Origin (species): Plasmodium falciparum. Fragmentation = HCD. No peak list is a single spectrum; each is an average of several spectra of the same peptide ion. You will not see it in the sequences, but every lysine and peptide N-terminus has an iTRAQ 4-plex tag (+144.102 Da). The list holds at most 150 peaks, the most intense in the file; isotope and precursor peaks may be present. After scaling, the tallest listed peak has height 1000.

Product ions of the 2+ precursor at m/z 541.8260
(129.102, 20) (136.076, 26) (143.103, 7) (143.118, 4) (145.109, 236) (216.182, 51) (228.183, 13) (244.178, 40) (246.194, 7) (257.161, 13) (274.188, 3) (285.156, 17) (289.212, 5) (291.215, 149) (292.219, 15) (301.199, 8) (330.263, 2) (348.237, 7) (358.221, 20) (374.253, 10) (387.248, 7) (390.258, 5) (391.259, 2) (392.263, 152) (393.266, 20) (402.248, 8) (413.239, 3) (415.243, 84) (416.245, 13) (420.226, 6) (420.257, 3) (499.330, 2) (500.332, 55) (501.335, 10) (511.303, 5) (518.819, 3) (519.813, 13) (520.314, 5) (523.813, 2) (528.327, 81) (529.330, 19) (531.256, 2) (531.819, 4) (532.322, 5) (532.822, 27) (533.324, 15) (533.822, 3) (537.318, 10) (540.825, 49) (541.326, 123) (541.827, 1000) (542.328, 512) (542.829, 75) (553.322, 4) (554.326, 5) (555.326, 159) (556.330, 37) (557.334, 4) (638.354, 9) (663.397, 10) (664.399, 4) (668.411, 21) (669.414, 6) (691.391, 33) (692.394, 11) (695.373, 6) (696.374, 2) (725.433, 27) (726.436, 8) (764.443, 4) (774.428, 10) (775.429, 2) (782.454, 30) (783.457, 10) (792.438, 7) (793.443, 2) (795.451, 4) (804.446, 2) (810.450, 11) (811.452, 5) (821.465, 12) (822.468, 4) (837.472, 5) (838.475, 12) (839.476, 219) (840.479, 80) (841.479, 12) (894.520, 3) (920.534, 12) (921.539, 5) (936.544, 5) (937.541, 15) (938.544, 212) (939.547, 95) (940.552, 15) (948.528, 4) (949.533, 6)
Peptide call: VGGGIYTK
Reliability: 99%
Runners-up: none found
Elemental formula: C44[13C]6H83N11[15N]2O13
Theoretical neutral mass: 1081.6375 Da
Cleavages seen: 7 of 7
Order not shown by the fragments: none
Matched peaks: 291.22 [y1] | 392.26 [y2] | 555.33 [y3] | 668.41 [y4] | 725.43 [y5] | 782.45 [y6] | 839.48 [y7] | 244.18 [b1] | 301.20 [b2] | 358.22 [b3] | 415.24 [b4] | 528.33 [b5] | 691.39 [b6] | 792.44 [b7] | 274.19 [y1-NH3] | 374.25 [y2-H2O] | 537.32 [y3-H2O] | 764.44 [y6-H2O] | 821.47 [y7-H2O] | 774.43 [b7-H2O] | 216.18 [a1] | 387.25 [a4] | 500.33 [a5] | 663.40 [a6] | 532.82 [precursor-H2O++] | 541.83 [precursor++] | 285.16 [int(GGGI)] | 136.08 [Y immonium] | 145.11 [cleaved tag] | 292.22 [y1 isotope] | 393.27 [y2 isotope] | 416.25 [b4 isotope] | 501.34 [a5 isotope] | 529.33 [b5 isotope] | 533.32 [precursor-H2O++ isotope] | 533.82 [precursor-H2O++ 2nd isotope] | 542.33 [precursor++ isotope] | 542.83 [precursor++ 2nd isotope] | 556.33 [y3 isotope] | 557.33 [y3 2nd isotope] | 664.40 [a6 isotope] | 669.41 [y4 isotope] | 692.39 [b6 isotope] | 726.44 [y5 isotope] | 775.43 [b7-H2O isotope] | 783.46 [y6 isotope] | 793.44 [b7 isotope] | 822.47 [y7-H2O isotope] | 840.48 [y7 isotope] | 841.48 [y7 2nd isotope]